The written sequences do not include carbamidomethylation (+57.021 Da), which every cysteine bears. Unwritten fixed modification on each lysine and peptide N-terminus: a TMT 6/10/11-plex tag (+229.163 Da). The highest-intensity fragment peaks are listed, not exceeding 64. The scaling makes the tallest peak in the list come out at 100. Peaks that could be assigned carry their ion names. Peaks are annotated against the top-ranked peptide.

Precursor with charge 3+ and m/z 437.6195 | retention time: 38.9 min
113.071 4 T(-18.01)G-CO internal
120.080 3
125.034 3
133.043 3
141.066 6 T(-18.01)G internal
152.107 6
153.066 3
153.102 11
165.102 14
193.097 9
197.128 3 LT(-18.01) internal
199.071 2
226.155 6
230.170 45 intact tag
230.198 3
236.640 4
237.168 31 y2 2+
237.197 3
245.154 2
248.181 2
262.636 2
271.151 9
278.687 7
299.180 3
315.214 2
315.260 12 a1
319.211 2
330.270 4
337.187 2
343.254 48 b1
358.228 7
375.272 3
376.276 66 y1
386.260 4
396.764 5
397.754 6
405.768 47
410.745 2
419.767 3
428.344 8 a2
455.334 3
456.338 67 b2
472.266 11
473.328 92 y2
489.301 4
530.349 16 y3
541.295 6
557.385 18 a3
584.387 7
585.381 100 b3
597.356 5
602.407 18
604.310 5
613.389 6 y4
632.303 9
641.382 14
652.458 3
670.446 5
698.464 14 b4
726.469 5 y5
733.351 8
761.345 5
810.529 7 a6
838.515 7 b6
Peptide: LLELT(-18.01)GPK (strong, 90%)
Calculated mass: 1309.8375 Da | Mass error: -0.6 ppm | Explained intensity: 66% | Cleavages seen: 7 of 7 | Protein's organism: Homo sapiens | Precursor neutral mass: 1309.837 Da | Order not shown by the fragments: none

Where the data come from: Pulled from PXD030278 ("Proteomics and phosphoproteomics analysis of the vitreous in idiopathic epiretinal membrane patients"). The sample is from Homo sapiens. Conditions of this sample: material: vitreous humor. Proteins were proteolysed with trypsin. Spectra were acquired by HCD fragmentation; the instrument was Orbitrap Exploris 480.